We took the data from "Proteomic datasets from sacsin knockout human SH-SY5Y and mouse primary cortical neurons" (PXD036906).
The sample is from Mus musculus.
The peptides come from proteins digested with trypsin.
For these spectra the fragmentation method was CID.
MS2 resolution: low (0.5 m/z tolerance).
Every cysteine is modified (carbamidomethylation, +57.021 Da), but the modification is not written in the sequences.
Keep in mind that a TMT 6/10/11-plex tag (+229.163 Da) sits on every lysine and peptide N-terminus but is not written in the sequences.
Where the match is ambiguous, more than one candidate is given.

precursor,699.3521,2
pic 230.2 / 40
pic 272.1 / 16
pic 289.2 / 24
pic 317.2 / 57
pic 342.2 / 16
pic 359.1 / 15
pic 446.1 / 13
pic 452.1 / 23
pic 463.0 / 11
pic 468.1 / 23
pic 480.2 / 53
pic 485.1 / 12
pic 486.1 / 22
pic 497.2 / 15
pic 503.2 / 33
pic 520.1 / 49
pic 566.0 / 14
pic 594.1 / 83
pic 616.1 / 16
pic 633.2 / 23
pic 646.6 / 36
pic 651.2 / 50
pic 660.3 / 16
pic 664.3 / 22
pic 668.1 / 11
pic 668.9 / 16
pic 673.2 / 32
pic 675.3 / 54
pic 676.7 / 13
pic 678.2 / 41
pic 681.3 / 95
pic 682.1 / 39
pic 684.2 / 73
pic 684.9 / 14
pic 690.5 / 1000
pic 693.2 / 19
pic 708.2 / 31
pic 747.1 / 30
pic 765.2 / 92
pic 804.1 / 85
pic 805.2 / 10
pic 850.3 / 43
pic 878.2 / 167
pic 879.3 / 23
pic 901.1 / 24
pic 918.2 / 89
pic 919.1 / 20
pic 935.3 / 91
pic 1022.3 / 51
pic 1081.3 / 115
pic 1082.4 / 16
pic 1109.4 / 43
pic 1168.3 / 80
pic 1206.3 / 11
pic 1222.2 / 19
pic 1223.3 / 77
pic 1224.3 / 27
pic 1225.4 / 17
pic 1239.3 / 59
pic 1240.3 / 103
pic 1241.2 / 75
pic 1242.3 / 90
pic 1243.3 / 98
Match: SYNGGGIGSSNR
Certainty: 99%
Formula: C54[13C]4H93N18[15N]O21; Theoretical neutral mass: 1396.6898 Da; Matched intensity: 63%; Bond coverage: 11 of 11; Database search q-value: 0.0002; Source protein: H(+)/Cl(-) exchange transporter 5 (Clcn5, Q9WVD4); Organism: Mus musculus; Precursor neutral mass: 1396.690 Da
Interpreted peaks: a2 = 452.1; b2 = 480.2; y5-NH3 = 503.2; y5 = 520.1; b3 = 594.1; b4 = 651.2; y7-NH3 = 673.2; prec-H2O^2 = 690.5; b5 = 708.2; b6 = 765.2; y9 = 804.1; y9 iso1 = 805.2; a7 = 850.3; b7 = 878.2; b7 iso1 = 879.3; y10-NH3 = 901.1; y10 = 918.2; y10 iso1 = 919.1; b8 = 935.3; b9 = 1022.3; y11 = 1081.3; y11 iso1 = 1082.4; b10 = 1109.4; b11 = 1223.3; b11 iso1 = 1224.3